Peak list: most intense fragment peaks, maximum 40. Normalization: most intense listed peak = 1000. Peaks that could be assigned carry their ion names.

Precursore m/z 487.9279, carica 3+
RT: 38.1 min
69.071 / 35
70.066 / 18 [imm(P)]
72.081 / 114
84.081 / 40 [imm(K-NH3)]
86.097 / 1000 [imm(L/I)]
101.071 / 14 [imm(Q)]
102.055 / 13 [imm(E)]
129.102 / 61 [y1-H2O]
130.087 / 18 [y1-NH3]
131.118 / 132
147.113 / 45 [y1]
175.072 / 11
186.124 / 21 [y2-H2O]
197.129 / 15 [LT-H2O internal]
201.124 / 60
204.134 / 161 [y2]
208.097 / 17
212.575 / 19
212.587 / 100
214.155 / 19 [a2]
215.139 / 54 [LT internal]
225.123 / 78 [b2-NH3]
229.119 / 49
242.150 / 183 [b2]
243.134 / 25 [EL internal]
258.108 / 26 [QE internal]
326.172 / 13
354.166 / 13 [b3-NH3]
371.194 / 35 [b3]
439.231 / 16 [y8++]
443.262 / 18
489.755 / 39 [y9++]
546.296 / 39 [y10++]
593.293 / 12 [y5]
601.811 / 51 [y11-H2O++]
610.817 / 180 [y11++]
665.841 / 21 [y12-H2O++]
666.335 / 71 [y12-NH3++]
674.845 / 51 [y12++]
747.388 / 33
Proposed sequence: IQELTGARPYEGK [0.99]
PTMs: none
Calculated mass: 1460.7623 Da
Error: -0.3 ppm
Bond coverage: 8 of 12
Source protein: Alanine--tRNA ligase (ALA1, J9VWG2)
Position in protein: 328-340
Precursor neutral mass: 1460.762 Da

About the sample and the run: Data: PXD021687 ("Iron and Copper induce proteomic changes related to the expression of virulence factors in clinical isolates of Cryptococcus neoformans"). The sample analysed here came from Cryptococcus neoformans VNI. Proteolytic enzyme: trypsin. Instrument for these spectra: Q Exactive HF.